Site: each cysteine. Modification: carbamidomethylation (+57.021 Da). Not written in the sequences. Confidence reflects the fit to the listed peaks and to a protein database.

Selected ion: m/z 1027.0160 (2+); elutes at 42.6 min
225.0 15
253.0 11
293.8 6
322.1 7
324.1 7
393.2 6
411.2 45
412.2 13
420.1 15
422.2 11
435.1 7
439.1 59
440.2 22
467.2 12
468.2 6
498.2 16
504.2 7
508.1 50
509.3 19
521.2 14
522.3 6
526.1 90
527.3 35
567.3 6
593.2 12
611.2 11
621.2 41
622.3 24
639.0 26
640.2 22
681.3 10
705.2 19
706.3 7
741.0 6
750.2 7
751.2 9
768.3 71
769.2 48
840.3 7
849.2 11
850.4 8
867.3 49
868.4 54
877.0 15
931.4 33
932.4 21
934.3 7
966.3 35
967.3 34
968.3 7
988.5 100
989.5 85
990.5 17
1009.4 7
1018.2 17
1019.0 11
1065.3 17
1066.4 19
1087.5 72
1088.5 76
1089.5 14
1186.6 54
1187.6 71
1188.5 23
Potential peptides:
1. DADHSIEVVVGPEAITGSTR | 99%
PTMs: none
Molecular formula: C86H141N25O33
Theoretical neutral mass: 2052.0124 Da
Error: +2.5 ppm
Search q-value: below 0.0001
Measured neutral mass: 2052.017 Da
Interpreted peaks:
- y4, 420.1
- y5, 521.2
- y7, 705.2
- y9, 931.4
- y10, 988.5
- y11, 1087.5
- y12, 1186.6
- b4, 439.1
- b5, 526.1
- b7, 768.3
- b8, 867.3
- b9, 966.3
- y5-NH3, 504.2
- b5-H2O, 508.1
- b6-H2O, 621.2
- b7-H2O, 750.2
- b7-NH3, 751.2
- b8-H2O, 849.2
- a5, 498.2
- a6, 611.2
- parent-H2O++, 1018.2
- b4 isotope, 440.2
- b5-H2O isotope, 509.3
- y5 isotope, 522.3
- b5 isotope, 527.3
- y7 isotope, 706.3
- y9 isotope, 932.4

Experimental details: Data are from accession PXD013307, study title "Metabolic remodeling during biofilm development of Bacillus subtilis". The sample under study is from Bacillus subtilis subsp. subtilis NCIB 3610 = ATCC 6051 = DSM 10. The sample: strain: NCIB 3610; material: pellicle biofilm cells; time: 32 h. The protein sample was treated with trypsin for digestion. Fragmentation used: HCD. Expect fragment mass errors of up to 0.5 m/z.